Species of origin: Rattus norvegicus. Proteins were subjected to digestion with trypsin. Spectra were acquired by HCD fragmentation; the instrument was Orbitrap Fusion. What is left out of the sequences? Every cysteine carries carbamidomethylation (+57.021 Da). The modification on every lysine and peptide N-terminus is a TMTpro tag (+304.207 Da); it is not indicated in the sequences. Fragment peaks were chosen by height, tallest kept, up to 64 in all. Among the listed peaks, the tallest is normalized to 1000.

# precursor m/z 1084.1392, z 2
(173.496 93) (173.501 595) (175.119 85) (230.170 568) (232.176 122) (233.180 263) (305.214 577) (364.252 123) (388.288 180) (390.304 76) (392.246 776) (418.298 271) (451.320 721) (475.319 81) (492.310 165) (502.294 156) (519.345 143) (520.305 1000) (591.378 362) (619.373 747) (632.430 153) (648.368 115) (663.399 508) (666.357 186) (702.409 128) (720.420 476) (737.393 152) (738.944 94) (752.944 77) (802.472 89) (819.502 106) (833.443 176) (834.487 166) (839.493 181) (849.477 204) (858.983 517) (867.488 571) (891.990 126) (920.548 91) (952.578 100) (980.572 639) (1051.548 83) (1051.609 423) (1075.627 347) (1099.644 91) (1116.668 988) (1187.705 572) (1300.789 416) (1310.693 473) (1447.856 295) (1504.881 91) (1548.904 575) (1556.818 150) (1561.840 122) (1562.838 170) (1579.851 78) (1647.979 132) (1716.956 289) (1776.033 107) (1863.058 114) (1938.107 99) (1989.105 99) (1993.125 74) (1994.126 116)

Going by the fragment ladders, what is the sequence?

Neutral mass 2166.264 Da (precursor m/z 1084.1392, 2+).

We read the y series from the C-terminus, starting from water plus a proton (19.018):
y1 451.320: +432.302 = K(+304.21)
y3 663.399: +212.079 = a mass that would fit D + P
y4 819.502: +156.103 = R
y5 920.548: +101.046 = T
y7 1116.668: +196.120 = a mass that would fit P + V
y8 1187.705: +71.037 = A
y9 1300.789: +113.084 = L/I
y10 1447.856: +147.067 = F
y11 1548.904: +101.048 = T
y12 1647.979: +99.075 = V
y13 1776.033: +128.054 = Q
What is left from the last y ion to MH+: 391.24 = S with the terminal +304.21

From the N-terminus, the b series, with one proton (1.007) as its origin:
b1 392.246: +391.239 = S with the terminal +304.21
b2 520.305: +128.059 = Q
b3 619.373: +99.068 = V
b4 720.420: +101.047 = T
b5 867.488: +147.068 = F
b6 980.572: +113.084 = L/I
b7 1051.609: +71.037 = A
b? 1504.881: +453.272 = a gap, not read here
b? 1716.956: +212.075 = a mass that would fit D + P
Last b -> MH+ - H2O (whole peptide): 432.30 = K(+304.21)

What the steps support is SQVTFLA[196.120 Da]TR[212.075 Da]K; they leave the rest open. Leu and Ile weigh the same, so both are written L.

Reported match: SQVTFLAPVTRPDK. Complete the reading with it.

PV accounts for the 196.120 gap (calc. 196.121).
PD accounts for the 212.075 gap (calc. 212.080).
Its calculated mass is 2166.266 Da, and the precursor gives 2166.264.

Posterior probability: 0.99
Ion assignments:
* 520.31 = b2
* 1116.67 = y7
* 392.25 = b1
* 619.37 = b3
* 451.32 = y1
* 980.57 = b6
* 305.21 = tag ion
* 1548.90 = y11
* 1187.71 = y8
* 867.49 = b5
* 858.98 = b13++
* 663.40 = y3
* 720.42 = b4
* 1051.61 = b7
* 1300.79 = y9
* 591.38 = a3
* 1075.63 = precursor-NH3++
* 1447.86 = y10
* 1716.96 = b13
* 849.48 = b5-H2O
* 666.36 = internal-PVTRPD
* 839.49 = a5
* 492.31 = a2
* 502.29 = b2-H2O
* 1647.98 = y12
* 702.41 = b4-H2O
* 364.25 = a1
* 1776.03 = y13
* 819.50 = y4
* 952.58 = a6
* 1504.88 = b11
* 1099.64 = y7-NH3
* 920.55 = y5
* 802.47 = y4-NH3
* 752.94 = b11++